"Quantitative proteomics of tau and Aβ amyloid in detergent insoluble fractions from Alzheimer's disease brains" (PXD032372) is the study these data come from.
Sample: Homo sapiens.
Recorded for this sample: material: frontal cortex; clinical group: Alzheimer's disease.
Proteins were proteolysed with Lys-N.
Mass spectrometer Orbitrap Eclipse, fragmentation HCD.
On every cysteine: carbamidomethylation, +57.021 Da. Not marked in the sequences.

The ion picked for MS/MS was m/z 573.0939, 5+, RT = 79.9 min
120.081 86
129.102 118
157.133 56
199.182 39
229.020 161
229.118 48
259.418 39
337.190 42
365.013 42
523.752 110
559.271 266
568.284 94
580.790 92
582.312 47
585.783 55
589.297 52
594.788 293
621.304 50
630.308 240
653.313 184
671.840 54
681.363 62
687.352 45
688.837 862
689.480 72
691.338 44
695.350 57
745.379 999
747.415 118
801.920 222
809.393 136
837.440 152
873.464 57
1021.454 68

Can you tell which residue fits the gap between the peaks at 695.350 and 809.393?
With a residue mass of 114.043, asparagine (N) matches the gap of 114.043.

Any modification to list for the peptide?
No.

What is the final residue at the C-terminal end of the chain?
It is phenylalanine (F).

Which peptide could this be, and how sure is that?
KKSESEVEEAAAIIAQRPDNPREFF
How sure: secure

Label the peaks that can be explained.
120.081: immonium F | 129.102: b2++ | 229.118: internal-EV | 523.752: b9++ | 559.271: b10++ | 582.312: y15+++ | 585.783: b11-H2O++ | 589.297: y9++ | 594.788: b11++ | 621.304: b12-H2O++ | 630.308: b12++ | 653.313: y10++ | 688.837: y11++ | 695.350: y5 | 745.379: y12++ | 801.920: y13++ | 809.393: y6 | 837.440: y14++

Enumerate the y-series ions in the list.
y5, y6, y9, y10, y11, y12, y13, y14 and y15.

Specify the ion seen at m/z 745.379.
The signal at m/z 745.379 is annotated y12++: the last 12 residues (IAQRPDNPREFF), charge 2+.